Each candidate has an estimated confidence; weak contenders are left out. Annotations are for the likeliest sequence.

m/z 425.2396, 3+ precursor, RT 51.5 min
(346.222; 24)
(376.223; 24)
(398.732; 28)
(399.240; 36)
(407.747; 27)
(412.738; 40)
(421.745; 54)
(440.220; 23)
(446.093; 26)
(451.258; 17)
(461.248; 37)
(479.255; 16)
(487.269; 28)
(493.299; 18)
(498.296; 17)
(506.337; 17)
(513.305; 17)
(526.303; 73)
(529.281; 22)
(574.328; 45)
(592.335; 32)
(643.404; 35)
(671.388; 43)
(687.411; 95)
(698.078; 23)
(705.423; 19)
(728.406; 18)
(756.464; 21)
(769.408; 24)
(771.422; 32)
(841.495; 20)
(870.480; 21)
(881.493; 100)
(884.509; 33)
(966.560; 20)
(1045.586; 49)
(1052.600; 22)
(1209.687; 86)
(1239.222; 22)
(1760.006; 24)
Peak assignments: 1045.586 y9; 479.255 b4; 592.335 b5; 705.423 b6; 421.745 b7²⁺; 461.248 b4-H2O; 574.328 b5-H2O; 687.411 b6-H2O; 412.738 b7-H2O²⁺; 881.493 b8-H2O; 526.303 b10-H2O²⁺; 451.258 a4
Peptide call: EVLHILHGLGW
Probability: 99%
Modifications: none | Calculated monoisotopic mass: 1272.6979 Da | Precursor error: -0.7 ppm | Share of listed intensity explained: 43% | Backbone bonds with an ion: 5 of 10 | Protein: Zinc finger protein basonuclin-2 (BNC2, Q6ZN30) | Protein positions: 201-211 | Observed mass: 1272.697 Da | Residues the ladder does not order: E1-V2, L3-H4, G8-W11

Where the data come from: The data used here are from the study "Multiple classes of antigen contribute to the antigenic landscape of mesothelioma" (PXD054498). The sample was obtained from Homo sapiens. Sample conditions: material: pleural effusion cells; clinical group: epithelioid malignant pleural mesothelioma; extract: HLA class I peptides (W6/32 immunoprecipitation). The peptides were measured without protease digestion. Instrument for these spectra: Bruker Daltonics timsTOF series.